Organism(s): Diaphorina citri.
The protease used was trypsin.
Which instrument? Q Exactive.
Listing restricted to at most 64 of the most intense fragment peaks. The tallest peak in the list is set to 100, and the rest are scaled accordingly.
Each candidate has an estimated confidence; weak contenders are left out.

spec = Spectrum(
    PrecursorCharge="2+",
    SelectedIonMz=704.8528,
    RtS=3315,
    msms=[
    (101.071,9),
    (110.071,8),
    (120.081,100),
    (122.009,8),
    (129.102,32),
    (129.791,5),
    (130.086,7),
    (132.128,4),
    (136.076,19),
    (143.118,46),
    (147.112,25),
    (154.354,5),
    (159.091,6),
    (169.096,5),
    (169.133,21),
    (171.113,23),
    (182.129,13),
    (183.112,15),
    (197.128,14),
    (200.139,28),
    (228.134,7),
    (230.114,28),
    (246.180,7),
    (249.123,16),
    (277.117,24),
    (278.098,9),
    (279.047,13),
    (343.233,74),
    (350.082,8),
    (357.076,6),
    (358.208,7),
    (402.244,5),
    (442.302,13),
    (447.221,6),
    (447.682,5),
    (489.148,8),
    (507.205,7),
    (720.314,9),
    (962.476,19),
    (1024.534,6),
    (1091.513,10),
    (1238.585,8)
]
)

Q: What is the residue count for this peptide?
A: A total of 13 residues.

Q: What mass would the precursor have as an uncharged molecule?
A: 1407.691 Da, calculated as (m/z − 1.00728) × 2.

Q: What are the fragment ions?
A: y(1) (147.112); y(2) (246.180); y(3) (343.233); y(4) (442.302); y(9) (962.476); y(10) (1091.513); y(11) (1238.585); b(2) (171.113); b(4) (447.221); y(1)-18 (129.102); y(1)-17 (130.086); a(2) (143.118); int VP-28 (169.133); int VP (197.128); int NL-28 (200.139); int NL (228.134); int FE-28 (249.123); int FE (277.117); imm F (120.081)

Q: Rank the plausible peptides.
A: AVFEGSC[Methylthio]NLVPVK - 0.99

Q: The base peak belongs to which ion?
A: What appears at m/z 120.081 is imm F, namely the immonium ion of phenylalanine.

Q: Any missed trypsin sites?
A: Missed sites: 0.